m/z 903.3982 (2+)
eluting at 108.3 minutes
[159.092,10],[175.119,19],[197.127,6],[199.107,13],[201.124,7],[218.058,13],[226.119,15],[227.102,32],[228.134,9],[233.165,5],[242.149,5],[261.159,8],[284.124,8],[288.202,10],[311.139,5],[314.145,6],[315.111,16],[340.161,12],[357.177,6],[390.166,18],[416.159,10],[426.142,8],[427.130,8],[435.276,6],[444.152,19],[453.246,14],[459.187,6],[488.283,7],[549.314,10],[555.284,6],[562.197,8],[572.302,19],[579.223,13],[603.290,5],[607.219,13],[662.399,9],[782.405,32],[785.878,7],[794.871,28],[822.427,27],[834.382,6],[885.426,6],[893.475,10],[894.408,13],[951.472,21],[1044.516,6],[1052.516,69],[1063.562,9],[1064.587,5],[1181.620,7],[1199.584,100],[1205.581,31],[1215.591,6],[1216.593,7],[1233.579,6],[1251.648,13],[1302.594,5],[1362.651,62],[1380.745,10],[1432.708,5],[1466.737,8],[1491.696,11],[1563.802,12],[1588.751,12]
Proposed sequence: C(cam)GPEYFTEC(cam)LNFIR (prob. 99%)
Formula: C80H116N20O24S2
Calculated monoisotopic mass: 1804.7913 Da
Mass error: -5.2 ppm
Share of listed intensity explained: 65%
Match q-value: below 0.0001
Protein match: Elongator complex protein 1 (Elp1, G3H9F5)
Position in protein: 953-966
Organism: Cricetulus griseus
Fragment matches:
y1	175.119
y2	288.202
y3	435.276
y4	549.314
y5	662.399
y6	822.427
y7	951.472
y8	1052.516
y9	1199.584
y10	1362.651
y11	1491.696
y12	1588.751
y12^2+	794.871
b2	218.058
b3	315.111
b4	444.152
b5	607.219
y12-H2O^2+	785.878
b4-H2O	426.142
a4	416.159
a5	579.223
prec-H2O^2+	894.408
PE-CO internal	199.107
PE internal	227.102
LN internal	228.134
FI-CO internal	233.165
FI internal	261.159
GPE internal	284.124
YF internal	311.139
PEY internal	390.166
LNFI internal	488.283

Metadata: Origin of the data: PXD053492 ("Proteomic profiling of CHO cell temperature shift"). Organism: Cricetulus griseus. The sample: strain: CHO-K1 (monoclonal antibody producing); material: cells; medium: SFM-II; treatment: 37 °C (no shift). Enzymatic digestion was performed using trypsin. Run on Orbitrap Eclipse, fragmented with HCD.